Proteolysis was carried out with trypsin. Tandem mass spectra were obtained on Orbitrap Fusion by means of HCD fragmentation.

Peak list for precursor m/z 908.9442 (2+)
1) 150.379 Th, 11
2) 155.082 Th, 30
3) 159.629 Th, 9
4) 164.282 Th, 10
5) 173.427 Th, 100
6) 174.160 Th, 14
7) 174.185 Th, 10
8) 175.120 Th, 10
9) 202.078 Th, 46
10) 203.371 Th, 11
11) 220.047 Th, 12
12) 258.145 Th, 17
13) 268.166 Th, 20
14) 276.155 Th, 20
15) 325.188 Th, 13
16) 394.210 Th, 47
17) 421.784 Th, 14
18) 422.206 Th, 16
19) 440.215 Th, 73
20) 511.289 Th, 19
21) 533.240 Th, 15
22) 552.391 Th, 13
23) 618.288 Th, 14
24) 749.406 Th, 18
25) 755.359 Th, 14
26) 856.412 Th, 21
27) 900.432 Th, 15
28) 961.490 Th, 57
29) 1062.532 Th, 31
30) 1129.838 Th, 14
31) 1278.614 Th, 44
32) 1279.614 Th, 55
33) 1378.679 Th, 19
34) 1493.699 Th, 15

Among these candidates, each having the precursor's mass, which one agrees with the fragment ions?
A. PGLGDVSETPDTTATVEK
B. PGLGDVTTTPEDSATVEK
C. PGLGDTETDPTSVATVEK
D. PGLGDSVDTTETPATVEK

PGLGDVSETPDTTATVEK, choice A. Matched b and y ions per candidate: 11 for A, 6 for B, 5 for C and 5 for D.

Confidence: 0.99
Fragment matches:
155.082 → b2
258.145 → y2-H2O
268.166 → b3
276.155 → y2
325.188 → b4
422.206 → b5-H2O
440.215 → b5
749.406 → y7
755.359 → b8
856.412 → b9
900.432 → precursor-NH3++
961.490 → y9
1062.532 → y10
1278.614 → y12
1279.614 → y12 isotope